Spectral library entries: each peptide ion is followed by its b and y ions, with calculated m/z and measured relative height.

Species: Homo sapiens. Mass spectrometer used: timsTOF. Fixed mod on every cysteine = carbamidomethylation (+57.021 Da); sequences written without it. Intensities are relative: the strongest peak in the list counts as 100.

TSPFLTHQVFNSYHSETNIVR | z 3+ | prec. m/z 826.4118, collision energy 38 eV
433.208 54 b4
478.251 61 y8^2
546.292 94 b5
559.783 100 y9^2
579.801 80 b10^2
602.362 21 y5
603.299 42 y10^2
636.822 50 b11^2
647.340 36 b6
660.321 45 y11^2
731.405 42 y6
733.855 68 y12^2
784.399 88 b7
818.437 44 y7
830.399 63 b14^2
847.418 60 y14^2
873.915 76 b15^2
912.457 45 b8
915.948 52 y15^2
938.437 63 b16^2
955.496 93 y8
966.472 47 y16^2
1011.526 16 b9
1023.014 58 y17^2
1096.548 52 y18^2
1102.524 36 b19^2
1118.559 35 y9
1145.074 48 y19^2
1158.594 24 b10
1319.634 36 y11

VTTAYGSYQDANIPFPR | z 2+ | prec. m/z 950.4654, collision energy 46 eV
373.208 31 b4
516.293 98 y4
536.271 100 b5
629.377 47 y5
680.325 46 b7
743.420 30 y6
814.457 50 y7
929.484 45 y8
1057.542 68 y9
1157.511 55 b11
1220.606 23 y10
1364.659 38 y12
1527.723 21 y13
1699.807 17 y15

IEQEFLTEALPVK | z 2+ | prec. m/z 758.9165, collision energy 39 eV
243.134 29 b2
246.181 26 y2
343.234 100 y3
371.193 40 b3
456.318 29 y4
500.235 25 b4
527.355 40 y5
647.304 50 b5
656.398 25 y6
757.445 54 y7
760.388 38 b6
861.435 6 b7
870.529 28 y8
990.478 16 b8
1017.598 16 y9
1061.515 5 b9
1146.641 23 y10
1174.599 14 b10
1274.699 35 y11
1403.742 6 y12